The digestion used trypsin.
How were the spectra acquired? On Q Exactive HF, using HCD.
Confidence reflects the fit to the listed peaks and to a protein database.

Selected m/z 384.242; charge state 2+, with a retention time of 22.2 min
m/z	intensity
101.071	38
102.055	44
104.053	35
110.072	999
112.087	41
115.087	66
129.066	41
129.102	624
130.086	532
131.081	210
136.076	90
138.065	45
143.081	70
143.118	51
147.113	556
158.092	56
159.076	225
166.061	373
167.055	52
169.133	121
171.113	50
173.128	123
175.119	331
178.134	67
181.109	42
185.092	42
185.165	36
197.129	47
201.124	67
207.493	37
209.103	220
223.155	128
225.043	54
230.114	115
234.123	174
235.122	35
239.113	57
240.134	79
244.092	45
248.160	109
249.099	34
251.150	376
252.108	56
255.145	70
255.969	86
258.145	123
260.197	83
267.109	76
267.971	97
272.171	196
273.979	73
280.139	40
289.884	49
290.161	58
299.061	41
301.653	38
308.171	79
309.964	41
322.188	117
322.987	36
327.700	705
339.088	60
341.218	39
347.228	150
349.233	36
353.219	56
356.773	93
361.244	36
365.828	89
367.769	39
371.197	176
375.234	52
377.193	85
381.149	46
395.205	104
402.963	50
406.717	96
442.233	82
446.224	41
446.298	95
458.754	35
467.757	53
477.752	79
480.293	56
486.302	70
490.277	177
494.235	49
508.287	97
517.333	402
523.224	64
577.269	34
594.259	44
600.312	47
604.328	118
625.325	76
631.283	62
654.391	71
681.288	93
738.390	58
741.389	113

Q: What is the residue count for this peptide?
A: Residue count: 7.

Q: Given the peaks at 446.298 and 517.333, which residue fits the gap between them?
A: Observed difference: 71.035. Matching residue: alanine (A). Residue mass: 71.037.

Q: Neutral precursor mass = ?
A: The m/z less the proton mass (1.00728), all multiplied by 2, is 766.469 Da.

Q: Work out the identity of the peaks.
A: [(147.113, "y1 +K"), (260.197, "y2 +I"), (347.228, "y3 +S"), (446.298, "y4 +V"), (517.333, "y5 +A"), (654.391, "y6 +H"), (327.700, "y6 2+"), (251.150, "b2 +IH"), (322.188, "b3 +A"), (508.287, "b5 +VS"), (129.102, "y1-H2O"), (130.086, "y1-NH3"), (490.277, "b5-H2O"), (223.155, "a2"), (480.293, "a5"), (375.234, "precursor-H2O 2+"), (240.134, "int(AVS-H2O)"), (258.145, "int(AVS)"), (308.171, "int(HAV)"), (395.205, "int(HAVS)"), (110.072, "H immonium")]

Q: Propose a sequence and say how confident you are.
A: IHAVSIK, confident, 99%

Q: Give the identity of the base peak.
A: What appears at m/z 110.072 is H immonium, namely the immonium ion of histidine.

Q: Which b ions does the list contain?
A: b2, b3 and b5.

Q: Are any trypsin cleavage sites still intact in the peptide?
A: There are none.

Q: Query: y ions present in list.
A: y1, y2, y3, y4, y5 and y6.